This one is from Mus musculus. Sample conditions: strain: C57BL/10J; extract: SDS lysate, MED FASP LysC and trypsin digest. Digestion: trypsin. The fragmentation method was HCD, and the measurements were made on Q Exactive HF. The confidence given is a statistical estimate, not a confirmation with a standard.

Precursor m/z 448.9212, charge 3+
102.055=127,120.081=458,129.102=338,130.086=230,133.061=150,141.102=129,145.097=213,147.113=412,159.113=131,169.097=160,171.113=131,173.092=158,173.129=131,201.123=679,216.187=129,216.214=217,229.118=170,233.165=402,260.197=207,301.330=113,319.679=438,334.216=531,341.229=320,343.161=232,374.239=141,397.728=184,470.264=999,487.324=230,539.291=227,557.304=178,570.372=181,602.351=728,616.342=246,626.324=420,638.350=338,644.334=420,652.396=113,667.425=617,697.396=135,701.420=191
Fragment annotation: y1 (147.113) | y2 (260.197) | y3 (374.239) | y4 (487.324) | y5 (602.351) | y6 (701.420) | b3 (341.229) | b5 (557.304) | b6 (644.334) | y1-H2O (129.102) | y1-NH3 (130.086) | b5-H2O (539.291) | b6-H2O (626.324) | a6 (616.342) | int. DL-CO (201.123) | int. DL (229.118) | int. DLN (343.161) | imm. E (102.055)
Call: RLAESSVDLNLK [high]
Mods: none
Molecular formula: C57H101N17O20
Precursor error: +0.7 ppm
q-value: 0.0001
Source protein: Ubiquitin-like modifier-activating enzyme ATG7 (Atg7, Q9D906)
Residues: 323-334
Residues the ladder does not order: R1-A3, E4-S5